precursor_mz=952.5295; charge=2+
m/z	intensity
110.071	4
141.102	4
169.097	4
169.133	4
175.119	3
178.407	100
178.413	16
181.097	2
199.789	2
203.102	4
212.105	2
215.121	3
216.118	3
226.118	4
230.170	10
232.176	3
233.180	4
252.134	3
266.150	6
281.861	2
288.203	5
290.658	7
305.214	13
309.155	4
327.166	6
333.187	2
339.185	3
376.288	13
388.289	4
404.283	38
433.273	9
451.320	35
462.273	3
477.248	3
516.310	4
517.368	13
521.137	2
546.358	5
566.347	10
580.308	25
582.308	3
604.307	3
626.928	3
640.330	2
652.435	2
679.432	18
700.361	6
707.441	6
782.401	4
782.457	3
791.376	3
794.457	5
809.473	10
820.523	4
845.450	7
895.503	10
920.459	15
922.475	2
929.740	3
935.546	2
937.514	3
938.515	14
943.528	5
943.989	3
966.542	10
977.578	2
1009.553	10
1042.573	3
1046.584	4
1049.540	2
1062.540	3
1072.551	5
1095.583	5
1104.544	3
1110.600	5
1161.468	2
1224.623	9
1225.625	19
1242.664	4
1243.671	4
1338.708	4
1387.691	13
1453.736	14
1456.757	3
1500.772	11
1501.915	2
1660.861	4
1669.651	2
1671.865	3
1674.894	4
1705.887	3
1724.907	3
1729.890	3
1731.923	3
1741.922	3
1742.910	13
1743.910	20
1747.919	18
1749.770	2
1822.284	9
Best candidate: [TMTpro]-VIYEEATDLDK[TMTpro]
Confidence: confident, 99%
Alternatives: none close
PTMs: a TMTpro tag on the N-terminus and a TMTpro tag on K11 | Mass error: +0.5 ppm | Matched intensity: 38% | Bonds covered: 10 of 10 | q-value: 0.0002 | From protein: Tectonic-2 (TCTN2, Q96GX1) | Taxon: Homo sapiens | Neutral mass: 1903.044 Da | Residues the ladder does not order: none
Annotated peaks: 451.320 is y1, 566.347 is y2, 679.432 is y3, 794.457 is y4, 895.503 is y5, 966.542 is y6, 1095.583 is y7, 1224.623 is y8, 1387.691 is y9, 1500.772 is y10, 404.283 is b1, 517.368 is b2, 809.473 is b4, 938.515 is b5, 1009.553 is b6, 1110.600 is b7, 1225.625 is b8, 1338.708 is b9, 1453.736 is b10, 604.307 is y8-NH3++, 376.288 is a1, 652.435 is a3, 943.528 is precursor-H2O++, 305.214 is tag ion

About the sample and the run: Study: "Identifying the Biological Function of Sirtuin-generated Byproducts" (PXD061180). Biological source: Homo sapiens. Recorded for this sample: strain: HCT116; material: cell lysate; extract: soluble fraction after 48-58 °C heat gradient; multiplexed treatments: water control, O-acetyl-ADP-ribose, ADP-ribose, nicotinamide, NAD, AMP (1 mM each). The digesting enzyme was trypsin. The peptide ions were fragmented by HCD; the mass spectrometer was Orbitrap Fusion Lumos.